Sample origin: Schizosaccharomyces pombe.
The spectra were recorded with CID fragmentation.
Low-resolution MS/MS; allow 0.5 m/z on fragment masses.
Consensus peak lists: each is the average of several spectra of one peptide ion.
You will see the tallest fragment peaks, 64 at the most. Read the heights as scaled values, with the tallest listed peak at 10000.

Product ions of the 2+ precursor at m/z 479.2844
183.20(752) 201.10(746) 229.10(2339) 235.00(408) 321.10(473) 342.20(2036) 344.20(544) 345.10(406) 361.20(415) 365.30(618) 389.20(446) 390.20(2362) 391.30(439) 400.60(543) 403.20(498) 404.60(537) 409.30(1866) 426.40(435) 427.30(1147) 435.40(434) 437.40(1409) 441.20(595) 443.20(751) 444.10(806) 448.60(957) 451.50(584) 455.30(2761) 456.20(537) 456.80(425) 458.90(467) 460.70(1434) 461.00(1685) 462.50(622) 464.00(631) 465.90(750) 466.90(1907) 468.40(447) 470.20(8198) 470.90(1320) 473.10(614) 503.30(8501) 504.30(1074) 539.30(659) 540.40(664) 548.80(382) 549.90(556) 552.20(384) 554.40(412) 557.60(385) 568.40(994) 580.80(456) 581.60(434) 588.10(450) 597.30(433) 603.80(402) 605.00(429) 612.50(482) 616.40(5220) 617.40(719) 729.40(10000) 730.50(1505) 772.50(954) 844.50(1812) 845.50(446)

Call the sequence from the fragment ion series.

The precursor appears at m/z 479.2844 with charge 2+; its neutral mass is 956.554 Da.

Reading the y ions from the C-terminus, with water plus a proton (19.018) as the start:
y(n) 390.20: +371.18 = a stretch that the mass alone does not identify
y(n) 503.30: +113.10 = L/I
y(n) 616.40: +113.10 = L/I
y(n) 729.40: +113.00 = L/I
y(n) 844.50: +115.10 = D
From the final y ion to the whole peptide (MH+): 113.06 = L/I

b series, reading in from the N-terminus, initial value a proton (1.007):
b2 229.10: +228.09 = a gap that fits D + L/I, or E + V, or M + P, or N + N (order open)
b3 342.20: +113.10 = L/I
b4 455.30: +113.10 = L/I
b5 568.40: +113.10 = L/I
The last b ion falls 371.15 short of MH+ minus water, which corresponds to a stretch that the mass alone does not identify

Putting the steps together: LDLLL<371.18>. This is not a full sequence. Each L may be isoleucine.

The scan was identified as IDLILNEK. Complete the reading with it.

Gap 371.18 -> NEK (371.180)
Calculated mass 956.554 Da; observed 956.554 Da.

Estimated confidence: 99%
Peak labels: y3 at 390.20; y4 at 503.30; y5 at 616.40; y6 at 729.40; y7 at 844.50; b2 at 229.10; b3 at 342.20; b4 at 455.30; b5 at 568.40; a2 at 201.10; a4 at 427.30; a5 at 540.40; prec-H2O++ at 470.20; y3 13C at 391.30; b4 13C at 456.20; y4 13C at 504.30; y5 13C at 617.40; y6 13C at 730.50; y7 13C at 845.50